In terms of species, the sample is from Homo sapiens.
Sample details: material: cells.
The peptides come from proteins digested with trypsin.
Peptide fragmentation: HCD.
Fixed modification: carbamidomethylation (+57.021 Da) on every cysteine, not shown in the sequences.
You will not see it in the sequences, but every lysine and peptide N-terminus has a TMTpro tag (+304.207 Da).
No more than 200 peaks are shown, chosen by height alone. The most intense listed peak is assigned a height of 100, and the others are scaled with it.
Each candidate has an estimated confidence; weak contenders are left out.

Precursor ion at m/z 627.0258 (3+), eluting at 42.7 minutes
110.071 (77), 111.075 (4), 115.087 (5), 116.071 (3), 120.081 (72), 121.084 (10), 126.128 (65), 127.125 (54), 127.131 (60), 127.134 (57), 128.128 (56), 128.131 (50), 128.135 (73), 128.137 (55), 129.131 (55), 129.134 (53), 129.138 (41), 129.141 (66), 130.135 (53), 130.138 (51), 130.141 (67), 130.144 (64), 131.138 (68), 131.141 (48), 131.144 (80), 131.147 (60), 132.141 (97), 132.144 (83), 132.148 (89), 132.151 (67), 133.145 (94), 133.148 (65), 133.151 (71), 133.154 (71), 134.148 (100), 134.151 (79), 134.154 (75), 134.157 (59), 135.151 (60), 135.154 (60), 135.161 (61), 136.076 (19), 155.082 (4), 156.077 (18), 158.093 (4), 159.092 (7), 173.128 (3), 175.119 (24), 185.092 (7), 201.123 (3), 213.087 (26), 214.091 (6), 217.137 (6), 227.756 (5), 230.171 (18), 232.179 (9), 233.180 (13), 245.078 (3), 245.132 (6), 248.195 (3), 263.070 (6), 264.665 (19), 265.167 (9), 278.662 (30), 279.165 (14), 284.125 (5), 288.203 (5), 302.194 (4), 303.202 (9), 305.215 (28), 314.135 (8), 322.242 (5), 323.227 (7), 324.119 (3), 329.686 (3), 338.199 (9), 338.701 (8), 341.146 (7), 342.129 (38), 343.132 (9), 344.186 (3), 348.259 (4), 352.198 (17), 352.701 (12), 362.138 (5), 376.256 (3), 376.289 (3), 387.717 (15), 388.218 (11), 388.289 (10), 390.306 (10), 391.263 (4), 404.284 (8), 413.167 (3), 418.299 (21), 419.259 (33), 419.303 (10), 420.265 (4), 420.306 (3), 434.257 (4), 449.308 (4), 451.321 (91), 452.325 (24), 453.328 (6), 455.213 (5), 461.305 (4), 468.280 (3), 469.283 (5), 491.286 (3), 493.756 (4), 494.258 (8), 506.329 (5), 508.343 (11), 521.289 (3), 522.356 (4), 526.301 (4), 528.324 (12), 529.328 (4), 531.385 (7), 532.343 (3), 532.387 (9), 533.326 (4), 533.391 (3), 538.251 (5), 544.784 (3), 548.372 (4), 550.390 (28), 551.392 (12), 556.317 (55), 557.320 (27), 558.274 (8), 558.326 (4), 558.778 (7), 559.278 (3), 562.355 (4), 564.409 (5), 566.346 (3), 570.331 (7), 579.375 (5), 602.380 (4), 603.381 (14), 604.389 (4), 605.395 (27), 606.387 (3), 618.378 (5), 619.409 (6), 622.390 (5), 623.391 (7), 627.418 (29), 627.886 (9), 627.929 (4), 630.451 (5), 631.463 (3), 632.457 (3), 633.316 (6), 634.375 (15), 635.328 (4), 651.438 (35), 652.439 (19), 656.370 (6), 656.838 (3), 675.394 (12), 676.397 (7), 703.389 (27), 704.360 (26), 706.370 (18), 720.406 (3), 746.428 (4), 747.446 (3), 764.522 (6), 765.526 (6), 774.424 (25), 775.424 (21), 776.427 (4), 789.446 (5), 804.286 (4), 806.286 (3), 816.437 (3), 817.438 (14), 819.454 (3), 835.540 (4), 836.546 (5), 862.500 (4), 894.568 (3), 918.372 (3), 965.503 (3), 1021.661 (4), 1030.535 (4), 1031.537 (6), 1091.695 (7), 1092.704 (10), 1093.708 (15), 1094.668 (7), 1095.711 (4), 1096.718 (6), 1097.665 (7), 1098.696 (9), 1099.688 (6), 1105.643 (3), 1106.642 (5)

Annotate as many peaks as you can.
134.15 reporter, 132.14 reporter, 133.15 reporter, 451.32 y1, 132.15 reporter, 132.14 reporter, 131.14 reporter, 134.15 reporter, 110.07 imm H, 134.15 reporter, 128.14 reporter, 120.08 imm F, 133.15 reporter, 133.15 reporter, 131.14 reporter, 130.14 reporter, 132.15 reporter, 129.14 reporter, 133.15 reporter, 126.13 reporter, 130.14 reporter, 135.16 reporter, 127.13 reporter, 131.15 reporter, 135.15 reporter, 135.15 reporter, 134.16 reporter, 127.13 reporter, 128.13 reporter, 129.13 reporter, 128.14 reporter, 556.32 b2, 127.13 reporter, 129.13 reporter, 130.14 reporter, 130.14 reporter, 128.13 reporter, 131.14 reporter, 129.14 reporter, 342.13 int. PDE, 651.44 y3, 419.26 b1, 278.66 b2++, 305.22 whole tag, 550.39 y2, 557.32 b2 isotope, 703.39 b3, 213.09 int. PD, 774.42 b4, 452.33 y1 isotope, 775.42 b4 isotope, 652.44 y3 isotope, 706.37 b10-NH3++, 352.20 b3++, 387.72 b4++, 279.17 b2++ isotope, 675.39 a3, 528.32 a2, 352.70 b3++ isotope, 551.39 y2 isotope, 388.22 b4++ isotope, 121.08 imm F isotope, 343.13 int. PDE isotope, 558.27 b7++, 185.09 int. PD-CO, 676.40 a3 isotope, 558.78 b7++ isotope, 453.33 y1 2nd isotope, 764.52 y4, 214.09 int. PD isotope, 765.53 y4 isotope, 455.21 int. PDEL, 284.13 int. APD, 420.27 b1 isotope, 111.08 imm H isotope, 746.43 a4, 391.26 a1, 529.33 a2 isotope, 493.76 b6++, 558.33 b2 2nd isotope, 776.43 b4 2nd isotope, 1105.64 y7, 559.28 b7++ 2nd isotope, 201.12 int. TV, 173.13 int. TV-CO, 245.08 int. DE, 413.17 int. APDE, 324.12 int. PDE-H2O

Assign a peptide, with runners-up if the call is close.
NHFAPDELTVK [firm, 99%]